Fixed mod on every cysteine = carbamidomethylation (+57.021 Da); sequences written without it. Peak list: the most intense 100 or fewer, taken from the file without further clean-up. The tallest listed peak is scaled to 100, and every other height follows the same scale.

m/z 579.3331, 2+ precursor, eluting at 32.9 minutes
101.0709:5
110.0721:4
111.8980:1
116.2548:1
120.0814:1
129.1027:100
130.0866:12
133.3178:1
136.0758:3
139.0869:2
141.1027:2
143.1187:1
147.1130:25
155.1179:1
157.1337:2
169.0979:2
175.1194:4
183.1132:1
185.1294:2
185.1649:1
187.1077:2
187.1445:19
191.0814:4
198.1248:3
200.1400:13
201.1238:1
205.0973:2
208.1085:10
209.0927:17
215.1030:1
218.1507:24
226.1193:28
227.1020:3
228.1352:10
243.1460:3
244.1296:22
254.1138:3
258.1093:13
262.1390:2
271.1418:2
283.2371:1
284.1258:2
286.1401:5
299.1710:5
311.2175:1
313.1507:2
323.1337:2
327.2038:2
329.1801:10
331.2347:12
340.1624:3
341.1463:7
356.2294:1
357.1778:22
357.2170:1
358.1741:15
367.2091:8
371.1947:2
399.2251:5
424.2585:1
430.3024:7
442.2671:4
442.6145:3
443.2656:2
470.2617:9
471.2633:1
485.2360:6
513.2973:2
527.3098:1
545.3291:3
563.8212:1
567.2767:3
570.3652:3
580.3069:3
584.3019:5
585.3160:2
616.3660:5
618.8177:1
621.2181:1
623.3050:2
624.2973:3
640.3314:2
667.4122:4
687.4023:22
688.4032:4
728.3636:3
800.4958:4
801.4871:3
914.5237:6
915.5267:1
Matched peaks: {"147.1130": "y1", "218.1507": "y2", "331.2347": "y3", "430.3024": "y4", "545.3291": "y5", "616.3660": "y6", "687.4023": "y7", "800.4958": "y8", "914.5237": "y9", "244.1296": "b2", "358.1741": "b3", "728.3636": "b7", "129.1027": "y1-H2O", "130.0866": "y1-NH3", "200.1400": "y2-H2O", "201.1238": "y2-NH3", "513.2973": "y10-NH3²⁺", "226.1193": "b2-H2O", "227.1020": "b2-NH3", "340.1624": "b3-H2O", "341.1463": "b3-NH3", "258.1093": "internal-AAD", "286.1401": "internal-ADV", "299.1710": "internal-NIA", "356.2294": "internal-KNI", "357.1778": "internal-AADV", "371.1947": "internal-IAAD", "399.2251": "internal-ADVI", "688.4032": "y7 isotope", "915.5267": "y9 isotope"}
Leading candidate: DKNIAADVIAK, high, 99%
Elemental formula: C50H88N14O17
Calculated monoisotopic mass: 1156.6452 Da
Precursor error: +5.6 ppm
Intensity explained: 65%
Backbone bonds with an ion: 9 of 10
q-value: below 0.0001
Residues whose order the peaks leave open: D1-K2

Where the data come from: Sample conditions: material: cell pellet. Proteolytic enzyme: trypsin. Acquired on Q Exactive.